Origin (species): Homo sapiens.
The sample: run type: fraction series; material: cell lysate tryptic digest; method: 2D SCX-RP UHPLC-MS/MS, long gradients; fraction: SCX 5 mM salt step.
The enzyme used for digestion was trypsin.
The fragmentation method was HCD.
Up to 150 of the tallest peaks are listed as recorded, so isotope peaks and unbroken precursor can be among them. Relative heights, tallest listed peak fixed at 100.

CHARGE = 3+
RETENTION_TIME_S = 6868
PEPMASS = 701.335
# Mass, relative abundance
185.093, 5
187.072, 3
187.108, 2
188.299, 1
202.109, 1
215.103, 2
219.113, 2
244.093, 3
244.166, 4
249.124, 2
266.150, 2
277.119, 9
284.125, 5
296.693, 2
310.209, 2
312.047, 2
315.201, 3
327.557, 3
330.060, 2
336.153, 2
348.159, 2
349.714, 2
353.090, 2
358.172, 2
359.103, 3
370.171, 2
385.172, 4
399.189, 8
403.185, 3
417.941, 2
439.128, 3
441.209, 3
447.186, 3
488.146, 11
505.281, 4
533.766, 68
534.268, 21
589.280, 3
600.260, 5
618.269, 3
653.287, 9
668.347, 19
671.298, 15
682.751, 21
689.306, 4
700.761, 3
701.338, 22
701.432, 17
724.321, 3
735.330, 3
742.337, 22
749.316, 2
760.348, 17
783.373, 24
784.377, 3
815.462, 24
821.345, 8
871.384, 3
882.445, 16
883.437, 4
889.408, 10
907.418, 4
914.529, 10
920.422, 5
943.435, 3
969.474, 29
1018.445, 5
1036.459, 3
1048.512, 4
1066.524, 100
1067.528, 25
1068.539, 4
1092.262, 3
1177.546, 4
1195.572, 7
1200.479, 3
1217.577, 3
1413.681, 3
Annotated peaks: 505.28: y4; 668.35: y5 +Y; 783.37: y6 +D; 882.45: y7 +V; 969.47: y8 +S; 1066.52: y9 +P; 533.77: y9²⁺; 1195.57: y10 +E; 1413.68: y12 +AF; 403.19: b4; 618.27: b7 +GGT; 689.31: b8 +A; 760.35: b9 +A; 907.42: b10 +F; 1036.46: b11 +E; 1048.51: y9-H2O; 1177.55: y10-H2O; 589.28: y10-H2O²⁺; 284.13: b3-H2O; 385.17: b4-H2O; 600.26: b7-H2O; 671.30: b8-H2O; 742.34: b9-H2O; 889.41: b10-H2O; 1018.45: b11-H2O; 185.09: int(PS); 187.11: int(SV); 215.10: int(VD); 219.11: int(AF); 249.12: int(FE-CO); 277.12: int(FE); 348.16: int(AFE); 399.19: int(PSVD); 439.13: int(DYC[Carbamidomethyl]); 534.27: y9²⁺ M+1; 784.38: y6 M+1; 1067.53: y9 M+1; 1068.54: y9 M+2
Likeliest peptide: N[Deamidated]SVTGGTAAFEPSVDYC[Carbamidomethyl]VVK
Match probability: 99%
Share of listed intensity explained: 69% | Source protein: Multifunctional protein CAD (CAD, P27708) | Position in protein: 720-739 | Taxon: Homo sapiens | Observed mass: 2100.983 Da | Residues whose order the peaks leave open: N1-T4, G5-T7, C17-K20